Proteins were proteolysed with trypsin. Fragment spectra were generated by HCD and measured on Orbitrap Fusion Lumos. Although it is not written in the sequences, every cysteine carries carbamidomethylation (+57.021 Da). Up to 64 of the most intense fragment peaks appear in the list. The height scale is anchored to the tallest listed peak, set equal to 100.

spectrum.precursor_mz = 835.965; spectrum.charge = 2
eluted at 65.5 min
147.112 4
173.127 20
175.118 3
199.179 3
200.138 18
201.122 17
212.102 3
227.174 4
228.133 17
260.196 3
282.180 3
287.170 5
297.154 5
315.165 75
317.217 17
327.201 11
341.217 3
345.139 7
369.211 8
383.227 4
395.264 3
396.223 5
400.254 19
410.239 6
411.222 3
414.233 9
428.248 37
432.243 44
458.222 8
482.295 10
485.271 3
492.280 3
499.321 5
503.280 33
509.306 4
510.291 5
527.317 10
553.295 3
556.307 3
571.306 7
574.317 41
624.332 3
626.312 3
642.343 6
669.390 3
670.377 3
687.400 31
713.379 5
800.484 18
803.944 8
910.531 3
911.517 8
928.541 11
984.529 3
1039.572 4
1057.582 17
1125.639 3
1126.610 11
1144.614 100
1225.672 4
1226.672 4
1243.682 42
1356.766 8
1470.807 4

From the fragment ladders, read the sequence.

The neutral mass calculated from the precursor m/z 835.965 and charge 2+ is 1669.915 Da.

y fragments, read from the C-terminus, starting with one water and one proton (19.018):
y1 147.112: +128.094 = K
y2 260.196: +113.084 = L/I
y3 317.217: +57.021 = G
y4 432.243: +115.026 = perhaps D
y5 503.280: +71.037 = A
y6 574.317: +71.037 = A
y7 687.400: +113.083 = L/I
y8 800.484: +113.084 = L/I
y9 928.541: +128.057 = Q
y10 1057.582: +129.041 = E
y11 1144.614: +87.032 = S
y12 1243.682: +99.068 = V
y13 1356.766: +113.084 = L/I
y14 1470.807: +114.041 = N
From the final y ion to the whole peptide (MH+): 200.12 = a gap that may be L/I + S, or T + V (this step gives no order)

b fragments, read from the N-terminus, starting with one proton (1.007):
b2 201.122: +200.115 = a gap that may be L/I + S, or T + V (this step gives no order)
b3 315.165: +114.043 = N
b4 428.248: +113.083 = L/I
b5 527.317: +99.069 = V
b? 984.529: +457.212 = an open gap

Result: (200.115 Da)NLVSEQLLAA(115.026 Da)GLK, incomplete where a mass is shown. Mass does not tell L from I, so L stands for either.

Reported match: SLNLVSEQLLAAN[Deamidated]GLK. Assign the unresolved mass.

Gap 200.115 -> SL (200.116)
Gap 115.026 -> N[Deamidated] (115.027)
Its calculated mass is 1669.925 Da, and the precursor gives 1669.915.

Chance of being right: 0.99
Identified fragments: {"147.112": "y1", "260.196": "y2", "317.217": "y3", "432.243": "y4", "503.280": "y5", "574.317": "y6", "687.400": "y7", "800.484": "y8", "928.541": "y9", "1057.582": "y10", "1144.614": "y11", "1243.682": "y12", "1356.766": "y13", "1470.807": "y14", "201.122": "b2", "315.165": "b3", "428.248": "b4", "527.317": "b5", "984.529": "b9", "414.233": "y4-H2O", "670.377": "y7-NH3", "911.517": "y9-NH3", "1039.572": "y10-H2O", "1126.610": "y11-H2O", "1225.672": "y12-H2O", "297.154": "b3-H2O", "410.239": "b4-H2O", "411.222": "b4-NH3", "509.306": "b5-H2O", "510.291": "b5-NH3", "173.127": "a2", "287.170": "a3", "400.254": "a4", "499.321": "a5", "199.179": "int. LL-CO", "200.138": "int. LN-CO", "227.174": "int. LL", "228.133": "int. LN", "327.201": "int. NLV", "341.217": "int. LNL", "345.139": "int. SEQ", "458.222": "int. SEQL", "1226.672": "y12-H2O iso1"}